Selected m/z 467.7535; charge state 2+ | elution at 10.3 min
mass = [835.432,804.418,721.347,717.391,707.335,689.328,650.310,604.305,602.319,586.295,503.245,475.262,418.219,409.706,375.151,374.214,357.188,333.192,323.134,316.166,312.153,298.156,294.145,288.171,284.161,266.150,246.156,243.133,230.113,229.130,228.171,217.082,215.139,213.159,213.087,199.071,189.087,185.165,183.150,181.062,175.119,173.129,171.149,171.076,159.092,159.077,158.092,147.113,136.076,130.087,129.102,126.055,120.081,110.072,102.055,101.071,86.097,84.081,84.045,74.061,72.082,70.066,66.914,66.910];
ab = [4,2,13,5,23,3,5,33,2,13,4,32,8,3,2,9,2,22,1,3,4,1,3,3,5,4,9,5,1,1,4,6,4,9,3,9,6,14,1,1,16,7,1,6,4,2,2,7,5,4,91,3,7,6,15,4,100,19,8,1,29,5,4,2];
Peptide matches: {"VKGTTDWK": "confident"}
Modifications: none | Elemental formula: C42H67N11O13 | Calculated monoisotopic mass: 933.4920 Da | Mass error: +0.5 ppm | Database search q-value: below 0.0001
Marked peaks: 72.082 = immonium V, 74.061 = immonium T, 84.081 = immonium K-NH3, 129.102 = y1-H2O, 130.087 = y1-NH3, 147.113 = y1, 159.092 = immonium W, 228.171 = b2, 316.166 = y2-NH3, 333.192 = y2, 409.706 = y7-NH3²⁺, 418.219 = y7²⁺, 602.319 = b6, 650.310 = y5, 689.328 = y6-H2O, 707.335 = y6, 835.432 = y7

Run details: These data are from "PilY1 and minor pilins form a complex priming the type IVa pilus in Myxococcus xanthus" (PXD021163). Taxonomy: Myxococcus xanthus DK 1622. Cells lysed in 2% SLS at 95 °C, reduced (TCEP), alkylated (iodoacetamide), acetone precipitated, trypsin digested, C18 desalted; nanoLC C18 120 min gradient on Q Exactive Plus, data-dependent MS/MS, label-free quantification (iBAQ). Conditions of this sample: strain: DK1622 derivative. Enzymatic digestion was performed using trypsin.